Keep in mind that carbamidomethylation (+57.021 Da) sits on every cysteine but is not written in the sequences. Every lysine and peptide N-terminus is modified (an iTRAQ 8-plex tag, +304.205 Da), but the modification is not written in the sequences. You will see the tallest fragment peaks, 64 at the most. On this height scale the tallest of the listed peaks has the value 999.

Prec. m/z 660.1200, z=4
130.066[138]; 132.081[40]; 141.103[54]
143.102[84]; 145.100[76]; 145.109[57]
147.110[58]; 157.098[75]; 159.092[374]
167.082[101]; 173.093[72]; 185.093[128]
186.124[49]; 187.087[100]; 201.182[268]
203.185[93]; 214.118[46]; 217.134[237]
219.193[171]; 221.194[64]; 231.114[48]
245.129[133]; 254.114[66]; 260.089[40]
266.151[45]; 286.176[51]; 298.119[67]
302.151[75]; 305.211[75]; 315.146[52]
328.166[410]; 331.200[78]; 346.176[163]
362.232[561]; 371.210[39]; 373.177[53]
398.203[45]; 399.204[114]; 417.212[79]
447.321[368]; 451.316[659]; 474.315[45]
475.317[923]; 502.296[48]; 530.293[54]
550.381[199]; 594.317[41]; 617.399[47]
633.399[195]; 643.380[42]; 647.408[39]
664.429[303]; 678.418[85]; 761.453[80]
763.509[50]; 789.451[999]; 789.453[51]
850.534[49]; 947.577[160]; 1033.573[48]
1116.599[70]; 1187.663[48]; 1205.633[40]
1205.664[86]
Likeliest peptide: GLWQPFTALLGDSPSVNVK, probability 0.99
Modifications: only the fixed ones
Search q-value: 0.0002
Observed mass: 2636.451 Da
Assigned peaks:
- 451.316: y1+ +K
- 550.381: y2+ +V
- 664.429: y3+ +N
- 850.534: y5+ +SV
- 947.577: y6+ +P
- 362.232: b1+ +G
- 475.317: b2+ +L
- 789.453: b4+ +WQ
- 1033.573: b6+ +PF
- 1205.664: b8+ +TA
- 647.408: y3-NH3+
- 643.380: b3-H2O+
- 1116.599: b7-H2O+
- 1187.663: b8-H2O+
- 447.321: a2+
- 633.399: a3+
- 761.453: a4+
- 157.098: internal SP-CO
- 167.082: internal SP-H2O
- 173.093: internal TA
- 185.093: internal SP
- 186.124: internal VN-CO
- 214.118: internal VN
- 217.134: internal PF-CO
- 245.129: internal PF
- 260.089: internal GDS
- 286.176: internal TAL
- 315.146: internal WQ
- 328.166: internal PFT-H2O
- 346.176: internal PFT
- 398.203: internal PSVN
- 417.212: internal PFTA
- 530.293: internal PFTAL
- 159.092: imm(W)
- 305.211: cleaved tag

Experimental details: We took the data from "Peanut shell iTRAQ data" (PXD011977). The sample is from Arachis hypogaea. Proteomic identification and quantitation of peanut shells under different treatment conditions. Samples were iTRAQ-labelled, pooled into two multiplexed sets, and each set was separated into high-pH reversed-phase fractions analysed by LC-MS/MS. Experimental condition: run type: fraction series; material: shell; extract: high-pH reversed-phase peptide fraction; itraq channels: mixed treatment conditions. The peptides come from proteins digested with trypsin. Which instrument? TripleTOF 5600.